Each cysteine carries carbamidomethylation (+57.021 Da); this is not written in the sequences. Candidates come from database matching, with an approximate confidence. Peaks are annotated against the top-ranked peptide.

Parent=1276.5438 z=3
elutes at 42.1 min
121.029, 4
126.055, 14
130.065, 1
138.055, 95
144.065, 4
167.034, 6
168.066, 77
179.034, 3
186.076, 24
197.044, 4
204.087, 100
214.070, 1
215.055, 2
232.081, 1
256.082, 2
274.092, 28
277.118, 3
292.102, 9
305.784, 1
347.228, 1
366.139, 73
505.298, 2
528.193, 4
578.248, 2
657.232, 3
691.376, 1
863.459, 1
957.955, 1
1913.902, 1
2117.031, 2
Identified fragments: y3 (347.228) | y5 (505.298) | y6 (691.376) | y8 (863.459) | b2 (277.118) | b5 (578.248) | ox HexNAc fragment (138.055) | ox HexNAc fragment (144.065) | ox HexNAc-2H2O (168.066) | ox HexNAc-H2O (186.076) | ox HexNAc (204.087) | ox NeuAc-H2O (274.092) | ox NeuAc (292.102) | ox HexHexNAc (366.139) | ox Hex2HexNAc (528.193) | ox HexHexNAcNeuAc (657.232) | Y0 (1913.902) | Y1 (2117.031)
Best candidate: FEVDSPVYN[Glycan:HexNAc4Hex5NeuAc1]ATWSASLK, 0.90
Mods: an N-glycan of composition HexNAc4Hex5NeuAc1 on N9
Chemical formula: C161H247N25O81
Calculated mass: 3826.5977 Da
Mass error: +3.1 ppm
Bond coverage: 6 of 16
Precursor neutral mass: 3826.610 Da

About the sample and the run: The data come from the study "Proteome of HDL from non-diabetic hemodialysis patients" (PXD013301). Biological source: Homo sapiens. Protein cleavage by trypsin. Spectra from Q Exactive.